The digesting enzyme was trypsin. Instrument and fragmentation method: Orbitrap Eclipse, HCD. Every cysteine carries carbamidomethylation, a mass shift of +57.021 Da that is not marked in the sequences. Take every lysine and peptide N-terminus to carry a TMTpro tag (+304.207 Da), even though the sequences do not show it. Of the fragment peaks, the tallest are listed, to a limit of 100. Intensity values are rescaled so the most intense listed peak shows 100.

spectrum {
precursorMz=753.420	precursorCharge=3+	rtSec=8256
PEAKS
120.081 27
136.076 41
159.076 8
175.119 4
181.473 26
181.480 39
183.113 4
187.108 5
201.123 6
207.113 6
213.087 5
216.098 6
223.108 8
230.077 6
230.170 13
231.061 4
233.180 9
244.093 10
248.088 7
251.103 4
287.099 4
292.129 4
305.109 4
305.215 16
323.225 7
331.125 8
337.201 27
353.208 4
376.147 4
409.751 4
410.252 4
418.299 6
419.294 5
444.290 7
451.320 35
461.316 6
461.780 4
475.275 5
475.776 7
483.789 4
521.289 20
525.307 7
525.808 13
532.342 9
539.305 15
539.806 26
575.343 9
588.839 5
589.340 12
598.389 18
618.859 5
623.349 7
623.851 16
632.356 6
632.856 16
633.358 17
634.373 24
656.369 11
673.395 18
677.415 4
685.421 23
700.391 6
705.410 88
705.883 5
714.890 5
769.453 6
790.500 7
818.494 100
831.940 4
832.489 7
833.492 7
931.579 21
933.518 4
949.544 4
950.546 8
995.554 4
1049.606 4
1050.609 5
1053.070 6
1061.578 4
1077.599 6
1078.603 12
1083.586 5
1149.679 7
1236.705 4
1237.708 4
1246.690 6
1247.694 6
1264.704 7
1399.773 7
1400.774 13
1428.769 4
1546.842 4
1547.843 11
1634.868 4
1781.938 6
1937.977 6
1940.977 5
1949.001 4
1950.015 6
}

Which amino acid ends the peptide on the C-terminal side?
K, lysine.

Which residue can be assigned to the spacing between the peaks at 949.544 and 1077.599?
The observed gap, 128.055, agrees with the residue mass of glutamine (Q), 128.059.

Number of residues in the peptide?
Peptide length = 13 residues.

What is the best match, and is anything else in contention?
RPDIYQVSYFSFK (high, 99%)

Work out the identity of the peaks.
immonium F = 120.081, immonium Y = 136.076, intact tag = 305.215, b3(2+) = 337.201, y1 = 451.320, b1 = 461.316, b5(2+) = 475.275, b6(2+) = 539.305, b7(2+) = 588.839, y2 = 598.389, b8-18(2+) = 623.349, b8(2+) = 632.356, b3-17 = 656.369, b3 = 673.395, y3 = 685.421, b4-17 = 769.453, y4 = 832.489, y4+i = 833.492, b5 = 949.544, y5 = 995.554, a6 = 1049.606, a6+i = 1050.609, b6 = 1077.599
Likely interfering peptide: TDLALILSAGDN, charge 2, m/z 753.92; its peaks: y2 = 248.088, y3 = 305.109, y4 = 376.147, b2 = 521.289, b3 = 634.373, b4 = 705.410, b5 = 818.494, b6 = 931.579